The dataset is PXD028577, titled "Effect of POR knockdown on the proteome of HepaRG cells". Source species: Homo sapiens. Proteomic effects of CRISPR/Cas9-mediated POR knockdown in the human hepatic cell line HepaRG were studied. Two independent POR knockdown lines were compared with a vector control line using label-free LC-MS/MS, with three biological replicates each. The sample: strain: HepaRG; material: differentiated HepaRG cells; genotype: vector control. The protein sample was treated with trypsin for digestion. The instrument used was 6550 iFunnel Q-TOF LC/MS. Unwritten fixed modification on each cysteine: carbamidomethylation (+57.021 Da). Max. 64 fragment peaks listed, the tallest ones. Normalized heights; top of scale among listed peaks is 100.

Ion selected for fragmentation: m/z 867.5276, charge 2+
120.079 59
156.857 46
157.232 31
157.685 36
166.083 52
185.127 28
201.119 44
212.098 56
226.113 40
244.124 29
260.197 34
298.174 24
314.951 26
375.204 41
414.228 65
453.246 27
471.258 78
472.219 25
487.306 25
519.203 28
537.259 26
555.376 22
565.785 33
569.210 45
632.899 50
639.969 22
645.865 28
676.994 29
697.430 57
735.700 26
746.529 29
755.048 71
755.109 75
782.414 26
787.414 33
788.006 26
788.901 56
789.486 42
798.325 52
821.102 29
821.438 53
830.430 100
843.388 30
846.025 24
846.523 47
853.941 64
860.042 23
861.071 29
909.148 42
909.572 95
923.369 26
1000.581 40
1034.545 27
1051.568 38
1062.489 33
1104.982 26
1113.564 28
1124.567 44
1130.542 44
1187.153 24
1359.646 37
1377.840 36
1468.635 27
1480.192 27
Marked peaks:
260.197	y2
555.376	y5
909.572	y8
1377.840	y13
789.486	y15^2+
244.124	b2
414.228	b4
471.258	b5
697.430	b7
1051.568	b10
453.246	b5-H2O
1034.545	b10-NH3
Interpretation: (carb)-LSLGGLLQPEKPVVLK
Reliability: fairly high, 90%
PTMs: carbamylation on the N-terminus | Chemical formula: C80H140N20O22 | Mass error: -2.6 ppm | Share of listed intensity explained: 22% | Backbone bonds with an ion: 10 of 15 | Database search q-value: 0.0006 | Taxon: Homo sapiens | Observed mass: 1733.041 Da | Residues whose order the peaks leave open: P9-E10, P12-V14, L15-K16